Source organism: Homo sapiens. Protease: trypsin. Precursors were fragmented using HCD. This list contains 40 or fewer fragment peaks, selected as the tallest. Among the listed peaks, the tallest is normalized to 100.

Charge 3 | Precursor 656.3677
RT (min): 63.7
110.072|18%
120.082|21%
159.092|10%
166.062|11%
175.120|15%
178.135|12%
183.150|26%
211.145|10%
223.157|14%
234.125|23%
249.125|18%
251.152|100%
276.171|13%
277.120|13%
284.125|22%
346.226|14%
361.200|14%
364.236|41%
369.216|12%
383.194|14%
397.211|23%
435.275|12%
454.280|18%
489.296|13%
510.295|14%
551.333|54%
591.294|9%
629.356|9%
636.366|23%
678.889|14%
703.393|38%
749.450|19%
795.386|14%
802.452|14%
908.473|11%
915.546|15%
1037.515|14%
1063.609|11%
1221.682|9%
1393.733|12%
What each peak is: 175.120: y1 +R, 361.200: y2 +W, 489.296: y3 +K, 636.366: y4 +F, 749.450: y5 +L, 1063.609: y8 +SNL, 1221.682: y10 +SA, 1393.733: y12 +GD, 251.152: b2 +LH, 364.236: b3 +L, 346.226: b3-H2O, 223.157: a2, 183.150: internal-LP-CO, 211.145: internal-LP, 276.171: internal-FK, 383.194: internal-PIGD, 110.072: imm H, 120.082: imm F, 159.092: imm W
Peptide: LHLPIGDSASNLLFKWR [99%]
Calculated monoisotopic mass: 1966.0789 Da; Share of listed intensity explained: 51%; Bonds covered: 10 of 16; Protein: CTP synthase 2 (CTPS2, Q9NRF8); Protein positions: 270-286; Measured neutral mass: 1966.081 Da; Order not shown by the fragments: L1-H2, P4-I5, G6-D7, S8-A9, S10-L12